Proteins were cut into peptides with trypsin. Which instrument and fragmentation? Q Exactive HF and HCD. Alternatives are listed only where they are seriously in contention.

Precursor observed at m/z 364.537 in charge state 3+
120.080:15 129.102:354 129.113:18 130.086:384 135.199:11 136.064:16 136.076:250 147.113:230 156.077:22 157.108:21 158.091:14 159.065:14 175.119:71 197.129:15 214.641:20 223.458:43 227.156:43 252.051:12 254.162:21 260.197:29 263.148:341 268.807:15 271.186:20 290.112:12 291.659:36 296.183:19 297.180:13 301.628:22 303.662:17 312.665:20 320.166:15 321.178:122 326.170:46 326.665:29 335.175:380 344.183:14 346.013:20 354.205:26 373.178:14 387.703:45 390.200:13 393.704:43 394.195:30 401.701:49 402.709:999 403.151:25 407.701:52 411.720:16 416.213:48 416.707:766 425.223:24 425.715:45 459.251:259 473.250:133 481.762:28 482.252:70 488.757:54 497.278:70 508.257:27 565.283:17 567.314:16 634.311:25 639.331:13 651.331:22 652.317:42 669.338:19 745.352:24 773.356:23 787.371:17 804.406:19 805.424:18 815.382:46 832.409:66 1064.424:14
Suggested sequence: RRPDGSYIK
Posterior probability: 0.99
Alternative assignments: none
Mods: none
Elemental formula: C47H78N16O14
Explained intensity: 57%
Order not fixed by the main ion series: P3-D4
Peak assignments: 129.10 -> y1-H2O | 129.11 -> a1 | 130.09 -> y1-NH3 | 136.08 -> imm Y | 147.11 -> y1 | 157.11 -> b2++ | 254.16 -> int RP | 260.20 -> y2 | 263.15 -> b4++ | 291.66 -> b5++ | 296.18 -> b2-NH3 | 326.17 -> b6-H2O++ | 326.67 -> b6-NH3++ | 335.18 -> b6++ | 390.20 -> y7++ | 407.70 -> b7-H2O++ | 416.71 -> b7++ | 473.25 -> b8++ | 565.28 -> b5-NH3 | 567.31 -> y5 | 651.33 -> b6-H2O | 652.32 -> b6-NH3 | 669.34 -> b6 | 804.41 -> a7 | 815.38 -> b7-NH3 | 832.41 -> b7